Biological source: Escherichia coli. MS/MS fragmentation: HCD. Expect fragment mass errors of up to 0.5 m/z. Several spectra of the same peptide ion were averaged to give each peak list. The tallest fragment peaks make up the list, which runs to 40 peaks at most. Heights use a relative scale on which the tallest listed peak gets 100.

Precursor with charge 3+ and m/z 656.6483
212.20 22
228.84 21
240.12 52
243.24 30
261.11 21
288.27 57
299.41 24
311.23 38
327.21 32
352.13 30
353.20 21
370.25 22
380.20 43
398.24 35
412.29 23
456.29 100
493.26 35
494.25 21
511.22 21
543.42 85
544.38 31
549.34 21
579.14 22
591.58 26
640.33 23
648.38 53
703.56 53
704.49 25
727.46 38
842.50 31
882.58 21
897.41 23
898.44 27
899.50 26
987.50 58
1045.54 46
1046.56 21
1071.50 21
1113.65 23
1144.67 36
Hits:
  Q[Gln->pyro-Glu]QASLEEQN[Deamidated]NDALSPAIR (low)
  Q[Gln->pyro-Glu]QASLEEQNN[Deamidated]DALSPAIR (low)
These differ only in where the modification sits.
Protein match: Dihydrolipoyllysine-residue succinyltransferase component of 2-oxoglutarate dehydrogenase complex (sucB, P0AFG6)
Taxon: Escherichia coli
What each peak is, assuming the first: 212.20 a2, 228.84 y4 2+, 240.12 b2, 288.27 y2, 311.23 b3, 370.25 a4, 380.20 b4-H2O, 398.24 b4, 456.29 y4, 493.26 b5-H2O, 511.22 b5, 543.42 y5, 544.38 y5 iso1, 591.58 y11-H2O 2+, 640.33 b6, 727.46 y7, 842.50 y8, 897.41 b8, 1071.50 y10